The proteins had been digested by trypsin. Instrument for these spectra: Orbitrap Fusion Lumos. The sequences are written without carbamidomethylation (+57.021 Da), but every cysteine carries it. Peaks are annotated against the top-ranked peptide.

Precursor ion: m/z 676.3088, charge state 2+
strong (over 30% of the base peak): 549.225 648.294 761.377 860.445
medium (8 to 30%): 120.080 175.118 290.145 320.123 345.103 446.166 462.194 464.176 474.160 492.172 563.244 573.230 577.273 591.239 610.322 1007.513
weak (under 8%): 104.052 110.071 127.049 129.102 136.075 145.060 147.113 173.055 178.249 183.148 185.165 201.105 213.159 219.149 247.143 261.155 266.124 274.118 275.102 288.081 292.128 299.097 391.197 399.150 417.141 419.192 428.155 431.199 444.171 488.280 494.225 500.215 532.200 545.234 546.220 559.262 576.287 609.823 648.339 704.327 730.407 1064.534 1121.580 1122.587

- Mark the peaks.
  y(7) = 761.377; y(8) = 860.445; y(6) = 648.294; y(5) = 549.225; y(2) = 290.145; b(5) = 492.172; a(5) = 464.176; y(9) = 1007.513; y(1) = 175.118; b(4) = 345.103; int N(+0.98)GF = 320.123; imm(F) = 120.080; b(5)-H2O = 474.160; b(6) = 591.239; b(6)-H2O = 573.230; a(6) = 563.244; y(4) = 462.194; int N(+0.98)GFV = 419.192; b(2) = 173.055; a(2) = 145.060; y(10) = 1064.534; int FV-CO = 219.149; b(3) = 288.081; int FV = 247.143; b(7) = 704.327; int VI = 213.159; int VI-CO = 185.165; y(5)-NH3 = 532.200

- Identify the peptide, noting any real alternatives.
  #1 DGN(+0.98)GFVIVSGDDR, confident

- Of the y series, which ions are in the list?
  y1, y2, y4, y5, y6, y7, y8, y9 and y10.

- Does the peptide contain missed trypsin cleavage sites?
  There are none.

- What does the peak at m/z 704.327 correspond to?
  The signal at m/z 704.327 corresponds to b(7), namely the first 7 residues (DGNGFVI), charge 1+.

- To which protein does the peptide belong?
  Trypsin (CTM58_04345, A0A2M8TTV5), residues 72 to 84; the same sequence is also encoded elsewhere (other genes: 13).